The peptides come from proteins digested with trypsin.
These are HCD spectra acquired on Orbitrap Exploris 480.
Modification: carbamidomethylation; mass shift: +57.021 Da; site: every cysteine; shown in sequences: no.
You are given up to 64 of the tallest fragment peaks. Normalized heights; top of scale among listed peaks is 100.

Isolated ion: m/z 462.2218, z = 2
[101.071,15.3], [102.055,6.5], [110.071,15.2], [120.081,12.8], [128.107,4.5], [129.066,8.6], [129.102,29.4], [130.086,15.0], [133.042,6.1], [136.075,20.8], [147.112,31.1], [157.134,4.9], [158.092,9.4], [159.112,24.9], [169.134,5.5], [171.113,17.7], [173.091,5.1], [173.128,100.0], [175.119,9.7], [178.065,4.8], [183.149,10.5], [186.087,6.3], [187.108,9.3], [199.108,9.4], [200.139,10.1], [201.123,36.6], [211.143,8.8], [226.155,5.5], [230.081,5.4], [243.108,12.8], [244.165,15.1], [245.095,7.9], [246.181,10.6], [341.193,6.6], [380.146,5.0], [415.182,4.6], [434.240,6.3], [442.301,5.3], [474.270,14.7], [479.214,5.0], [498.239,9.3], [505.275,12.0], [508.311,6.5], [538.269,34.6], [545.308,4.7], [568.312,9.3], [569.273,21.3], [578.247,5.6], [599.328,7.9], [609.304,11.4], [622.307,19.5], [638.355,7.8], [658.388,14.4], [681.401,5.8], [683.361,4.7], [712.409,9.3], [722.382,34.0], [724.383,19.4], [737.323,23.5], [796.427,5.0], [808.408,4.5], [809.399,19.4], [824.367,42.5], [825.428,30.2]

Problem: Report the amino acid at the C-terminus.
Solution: Arginine [R].

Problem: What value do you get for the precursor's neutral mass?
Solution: 922.429 Da, which is the difference m/z − 1.00728 multiplied by 2.

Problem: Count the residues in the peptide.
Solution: Residues: 7.

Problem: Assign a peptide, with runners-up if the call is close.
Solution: VSDWNFR
Match confidence: good

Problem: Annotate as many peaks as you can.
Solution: y6 at 824.367, a2 at 159.112, y4 at 622.307, imm. F at 120.081, y1 at 175.119, y1-NH3 at 158.092, b2 at 187.108

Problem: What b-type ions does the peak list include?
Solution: b2.

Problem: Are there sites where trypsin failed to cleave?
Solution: None were missed.